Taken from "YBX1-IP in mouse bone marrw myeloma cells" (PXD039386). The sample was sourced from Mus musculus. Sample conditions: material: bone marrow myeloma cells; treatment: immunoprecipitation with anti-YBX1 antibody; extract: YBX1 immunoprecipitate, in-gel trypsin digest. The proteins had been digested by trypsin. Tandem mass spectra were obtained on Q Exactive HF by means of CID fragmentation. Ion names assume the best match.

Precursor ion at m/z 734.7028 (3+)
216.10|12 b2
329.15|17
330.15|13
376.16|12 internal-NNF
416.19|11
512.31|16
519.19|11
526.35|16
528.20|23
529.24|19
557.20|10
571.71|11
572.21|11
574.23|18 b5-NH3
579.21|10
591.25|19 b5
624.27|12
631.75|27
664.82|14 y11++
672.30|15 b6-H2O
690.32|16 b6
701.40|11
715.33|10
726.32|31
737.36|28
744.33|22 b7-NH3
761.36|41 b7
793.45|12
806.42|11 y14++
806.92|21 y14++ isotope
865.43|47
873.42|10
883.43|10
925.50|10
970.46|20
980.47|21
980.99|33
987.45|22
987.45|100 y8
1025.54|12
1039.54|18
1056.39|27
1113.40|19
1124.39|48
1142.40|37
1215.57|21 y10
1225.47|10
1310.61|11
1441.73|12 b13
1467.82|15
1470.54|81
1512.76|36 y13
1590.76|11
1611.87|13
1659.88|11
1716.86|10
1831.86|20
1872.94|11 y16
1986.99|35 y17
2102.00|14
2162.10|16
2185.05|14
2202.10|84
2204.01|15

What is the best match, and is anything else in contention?
SQNNFVAILDLPEGEHQYK
How sure: 99%

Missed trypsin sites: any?
No missed sites.

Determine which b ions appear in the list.
b2, b5, b6, b7 and b13.

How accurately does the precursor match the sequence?
The calculated m/z is 734.6990, so the error is +5.1 ppm.